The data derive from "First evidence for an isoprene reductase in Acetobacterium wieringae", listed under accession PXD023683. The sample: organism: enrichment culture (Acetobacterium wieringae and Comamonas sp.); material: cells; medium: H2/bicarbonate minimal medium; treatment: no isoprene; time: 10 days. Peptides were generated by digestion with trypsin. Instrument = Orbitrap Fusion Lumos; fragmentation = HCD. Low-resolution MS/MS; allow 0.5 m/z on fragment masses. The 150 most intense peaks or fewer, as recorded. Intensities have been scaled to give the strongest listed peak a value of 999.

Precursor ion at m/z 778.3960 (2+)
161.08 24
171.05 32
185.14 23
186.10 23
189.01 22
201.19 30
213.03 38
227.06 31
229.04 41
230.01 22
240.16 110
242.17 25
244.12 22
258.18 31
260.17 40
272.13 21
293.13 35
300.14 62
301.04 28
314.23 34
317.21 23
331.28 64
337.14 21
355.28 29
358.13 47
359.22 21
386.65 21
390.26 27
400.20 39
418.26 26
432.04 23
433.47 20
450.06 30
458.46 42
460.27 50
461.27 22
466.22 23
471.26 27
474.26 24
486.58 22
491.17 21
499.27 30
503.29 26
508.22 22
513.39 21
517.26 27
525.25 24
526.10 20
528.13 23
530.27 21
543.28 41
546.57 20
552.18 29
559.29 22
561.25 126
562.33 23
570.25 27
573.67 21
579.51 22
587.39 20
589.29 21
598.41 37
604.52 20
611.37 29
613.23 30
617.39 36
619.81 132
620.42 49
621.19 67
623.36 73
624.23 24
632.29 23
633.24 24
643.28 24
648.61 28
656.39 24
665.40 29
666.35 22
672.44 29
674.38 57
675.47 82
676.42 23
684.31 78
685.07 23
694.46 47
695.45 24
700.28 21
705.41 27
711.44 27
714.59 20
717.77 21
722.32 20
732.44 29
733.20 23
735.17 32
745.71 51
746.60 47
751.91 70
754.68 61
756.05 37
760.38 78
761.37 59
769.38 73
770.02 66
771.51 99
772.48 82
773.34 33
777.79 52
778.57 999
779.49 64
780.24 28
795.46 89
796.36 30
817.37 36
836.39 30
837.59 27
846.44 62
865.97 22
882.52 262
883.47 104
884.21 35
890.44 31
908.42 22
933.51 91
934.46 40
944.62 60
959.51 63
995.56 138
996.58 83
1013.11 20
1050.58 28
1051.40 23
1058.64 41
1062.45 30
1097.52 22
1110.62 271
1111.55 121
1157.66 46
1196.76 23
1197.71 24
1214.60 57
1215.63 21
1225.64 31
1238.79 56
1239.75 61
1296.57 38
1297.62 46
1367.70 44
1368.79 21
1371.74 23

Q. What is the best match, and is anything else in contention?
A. STEKDISTAYEALK 99%

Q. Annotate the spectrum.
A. 260.17 y2 | 331.28 y3 | 460.27 y4 | 623.36 y5 | 694.46 y6 | 795.46 y7 | 882.52 y8 | 995.56 y9 | 1110.62 y10 | 1238.79 y11 | 619.81 y11²⁺ | 1367.70 y12 | 561.25 b5 | 674.38 b6 | 933.51 b9 | 1225.64 b11 | 1296.57 b12 | 242.17 y2-H2O | 314.23 y3-NH3 | 171.05 b2-H2O | 300.14 b3-H2O | 543.28 b5-H2O | 656.39 b6-H2O | 161.08 a2 | 418.26 a4 | 769.38 precursor-H2O²⁺ | 562.33 b5 M+1 | 624.23 y5 M+1 | 695.45 y6 M+1 | 796.36 y7 M+1 | 883.47 y8 M+1 | 934.46 b9 M+1 | 996.58 y9 M+1 | 1111.55 y10 M+1 | 1368.79 y12 M+1

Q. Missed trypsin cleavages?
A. 1, after K4.

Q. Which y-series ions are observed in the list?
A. y2, y3, y4, y5, y6, y7, y8, y9, y10, y11 and y12.

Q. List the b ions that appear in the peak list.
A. b5, b6, b9, b11 and b12.